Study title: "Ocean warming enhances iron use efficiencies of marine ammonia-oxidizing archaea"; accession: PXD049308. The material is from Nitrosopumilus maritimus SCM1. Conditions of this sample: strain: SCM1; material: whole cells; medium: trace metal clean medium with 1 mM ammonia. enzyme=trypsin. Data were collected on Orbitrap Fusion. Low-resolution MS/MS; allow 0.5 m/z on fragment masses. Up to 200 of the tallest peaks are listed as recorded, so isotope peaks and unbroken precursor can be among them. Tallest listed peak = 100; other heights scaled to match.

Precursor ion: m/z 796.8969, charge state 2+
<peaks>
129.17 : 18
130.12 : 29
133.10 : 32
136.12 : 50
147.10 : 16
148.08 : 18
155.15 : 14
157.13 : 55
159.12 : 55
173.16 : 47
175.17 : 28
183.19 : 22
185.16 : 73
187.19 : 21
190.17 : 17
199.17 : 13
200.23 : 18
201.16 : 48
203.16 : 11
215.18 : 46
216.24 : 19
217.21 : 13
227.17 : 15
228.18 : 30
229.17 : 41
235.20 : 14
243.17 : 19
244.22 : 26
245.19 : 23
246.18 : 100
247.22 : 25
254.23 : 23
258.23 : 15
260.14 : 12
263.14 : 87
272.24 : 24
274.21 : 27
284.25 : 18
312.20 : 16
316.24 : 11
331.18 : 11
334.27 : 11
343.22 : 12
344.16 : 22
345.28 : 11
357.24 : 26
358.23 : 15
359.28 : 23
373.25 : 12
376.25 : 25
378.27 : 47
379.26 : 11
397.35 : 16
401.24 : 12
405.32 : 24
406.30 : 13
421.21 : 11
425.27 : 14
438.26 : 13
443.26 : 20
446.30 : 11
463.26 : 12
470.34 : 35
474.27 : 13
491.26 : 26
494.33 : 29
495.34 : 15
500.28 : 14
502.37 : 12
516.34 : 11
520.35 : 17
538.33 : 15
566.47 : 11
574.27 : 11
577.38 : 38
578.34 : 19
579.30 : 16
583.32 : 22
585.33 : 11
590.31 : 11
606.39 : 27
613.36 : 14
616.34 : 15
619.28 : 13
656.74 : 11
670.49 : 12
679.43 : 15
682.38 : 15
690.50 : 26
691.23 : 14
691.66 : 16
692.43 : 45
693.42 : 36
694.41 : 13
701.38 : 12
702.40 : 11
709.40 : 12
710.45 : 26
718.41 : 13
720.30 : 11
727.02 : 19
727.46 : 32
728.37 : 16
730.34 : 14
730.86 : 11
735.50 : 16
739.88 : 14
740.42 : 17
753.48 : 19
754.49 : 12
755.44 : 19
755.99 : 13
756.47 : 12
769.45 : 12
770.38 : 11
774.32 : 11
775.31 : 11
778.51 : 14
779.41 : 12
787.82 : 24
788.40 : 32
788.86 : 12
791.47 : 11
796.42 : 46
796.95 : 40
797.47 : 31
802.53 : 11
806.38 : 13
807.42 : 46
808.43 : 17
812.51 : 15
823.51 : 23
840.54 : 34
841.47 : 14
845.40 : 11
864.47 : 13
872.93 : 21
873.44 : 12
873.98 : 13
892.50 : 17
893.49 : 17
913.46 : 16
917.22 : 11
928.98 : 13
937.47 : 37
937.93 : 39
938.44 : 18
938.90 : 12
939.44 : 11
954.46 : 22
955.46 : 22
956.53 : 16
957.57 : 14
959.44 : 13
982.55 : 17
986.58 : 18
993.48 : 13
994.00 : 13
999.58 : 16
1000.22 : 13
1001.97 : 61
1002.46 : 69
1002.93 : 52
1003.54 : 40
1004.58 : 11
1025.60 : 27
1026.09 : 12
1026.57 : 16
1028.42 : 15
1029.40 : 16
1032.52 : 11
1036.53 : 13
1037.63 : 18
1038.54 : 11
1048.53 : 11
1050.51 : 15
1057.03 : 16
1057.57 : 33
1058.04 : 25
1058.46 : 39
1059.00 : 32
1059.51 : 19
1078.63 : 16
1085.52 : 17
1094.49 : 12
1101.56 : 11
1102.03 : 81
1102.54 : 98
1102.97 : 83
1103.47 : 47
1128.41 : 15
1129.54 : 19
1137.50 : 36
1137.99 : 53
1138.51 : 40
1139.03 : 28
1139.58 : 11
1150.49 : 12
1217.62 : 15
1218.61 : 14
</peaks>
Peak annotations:
148.08 y1 +E
263.14 y2 +D
376.25 y3 +L
491.26 y4 +D
590.31 y5 +V
753.48 y6 +Y
228.18 b2 +IN
470.34 b4 +NQ
583.32 b5 +I
670.49 b6 +S
727.46 b7 +G
840.54 b8 +I
1102.54 b10 +YV
1217.62 b11 +D
709.40 b7-H2O
200.23 a2
136.12 immonium Y
728.37 b7 13C
841.47 b8 13C
1218.61 b11 13C
Top hit: INNQISGIYVDLDE
Match probability: 0.99
Modifications: none
Intensity explained: 13%
Order not shown by the fragments: I1-N2, N3-Q4